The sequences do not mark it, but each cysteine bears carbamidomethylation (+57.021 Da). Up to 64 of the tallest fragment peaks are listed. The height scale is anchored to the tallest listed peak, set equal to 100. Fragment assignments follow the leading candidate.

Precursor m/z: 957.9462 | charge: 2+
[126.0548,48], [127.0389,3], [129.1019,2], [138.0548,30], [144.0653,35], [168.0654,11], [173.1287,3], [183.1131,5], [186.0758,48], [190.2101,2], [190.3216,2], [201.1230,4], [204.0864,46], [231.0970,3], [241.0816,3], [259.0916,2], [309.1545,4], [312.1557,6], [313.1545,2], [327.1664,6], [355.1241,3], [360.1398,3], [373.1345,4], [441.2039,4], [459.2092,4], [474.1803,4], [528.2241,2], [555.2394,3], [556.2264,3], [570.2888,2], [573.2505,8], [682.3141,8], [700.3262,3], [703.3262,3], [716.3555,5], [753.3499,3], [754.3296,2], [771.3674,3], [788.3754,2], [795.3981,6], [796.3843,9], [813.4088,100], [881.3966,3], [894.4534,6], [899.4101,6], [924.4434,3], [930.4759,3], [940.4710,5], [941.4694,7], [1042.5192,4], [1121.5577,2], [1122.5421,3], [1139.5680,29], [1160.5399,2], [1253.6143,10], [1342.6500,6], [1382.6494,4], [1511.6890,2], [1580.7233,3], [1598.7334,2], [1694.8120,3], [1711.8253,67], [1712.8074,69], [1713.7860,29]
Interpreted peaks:
  716.3555 y6+
  813.4088 y7+
  941.4694 y8+
  1042.5192 y9+
  1139.5680 y10+
  570.2888 y10++
  1253.6143 y11+
  1382.6494 y12+
  1511.6890 y13+
  201.1230 b2+
  459.2092 b4+
  573.2505 b5+
  899.4101 b8+
  1580.7233 b14+
  795.3981 y7-H2O+
  796.3843 y7-NH3+
  924.4434 y8-NH3+
  1121.5577 y10-H2O+
  1122.5421 y10-NH3+
  183.1131 b2-H2O+
  312.1557 b3-H2O+
  441.2039 b4-H2O+
  555.2394 b5-H2O+
  556.2264 b5-NH3+
  753.3499 b7-H2O+
  754.3296 b7-NH3+
  881.3966 b8-H2O+
  173.1287 a2+
  138.0548 ox HexNAc fragment
  144.0653 ox HexNAc fragment
  168.0654 ox HexNAc-2H2O
  186.0758 ox HexNAc-H2O
  204.0864 ox HexNAc
  1711.8253 Y0+
  231.0970 int TE
  241.0816 int EE-H2O
  259.0916 int EE
  309.1545 int PTQ-H2O
  327.1664 int PTQ
  355.1241 int EEN-H2O
  360.1398 int TEE
  373.1345 int EEN
  474.1803 int TEEN
  682.3141 int PPSRED
Hits: {"VTEENPTQPPSREDL and O-linked sugar of composition HexNAc1 (+203.079 Da), position not fixed by the fragments": "90%"}
Observed mass: 1913.878 Da

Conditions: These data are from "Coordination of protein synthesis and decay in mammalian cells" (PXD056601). The sample comes from Mus musculus. Proteins were cut into peptides with trypsin. Instrument used: Orbitrap Exploris 480. Fragmentation used: HCD.